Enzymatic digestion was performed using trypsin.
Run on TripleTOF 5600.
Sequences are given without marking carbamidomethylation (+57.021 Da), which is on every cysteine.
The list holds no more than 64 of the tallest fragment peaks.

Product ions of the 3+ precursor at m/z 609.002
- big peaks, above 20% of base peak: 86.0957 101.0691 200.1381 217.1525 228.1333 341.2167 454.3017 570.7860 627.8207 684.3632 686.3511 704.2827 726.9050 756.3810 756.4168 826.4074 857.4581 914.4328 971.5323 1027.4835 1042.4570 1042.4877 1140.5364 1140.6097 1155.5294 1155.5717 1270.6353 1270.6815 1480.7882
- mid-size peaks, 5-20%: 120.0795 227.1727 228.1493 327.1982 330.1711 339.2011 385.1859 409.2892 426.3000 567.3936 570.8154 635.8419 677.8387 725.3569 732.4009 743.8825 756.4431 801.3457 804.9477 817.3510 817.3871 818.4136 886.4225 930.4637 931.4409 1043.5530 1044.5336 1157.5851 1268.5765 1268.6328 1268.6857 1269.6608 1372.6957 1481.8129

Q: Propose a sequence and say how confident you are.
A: INIILSETDRDPLQVV
Certainty: 0.99

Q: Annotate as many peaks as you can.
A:
- 86.0957: imm L/I
- 200.1381: a2
- 217.1525: y2
- 228.1333: b2
- 339.2011: int(PLQ)
- 341.2167: b3
- 454.3017: b4
- 567.3936: b5
- 635.8419: b11^2
- 677.8387: y12-NH3^2
- 684.3632: b12^2
- 686.3511: y12^2
- 732.4009: b13-NH3^2
- 804.9477: b14^2
- 1270.6815: b11
- 1480.7882: b13

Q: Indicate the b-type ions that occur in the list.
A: b2, b3, b4, b5, b11, b12, b13 and b14.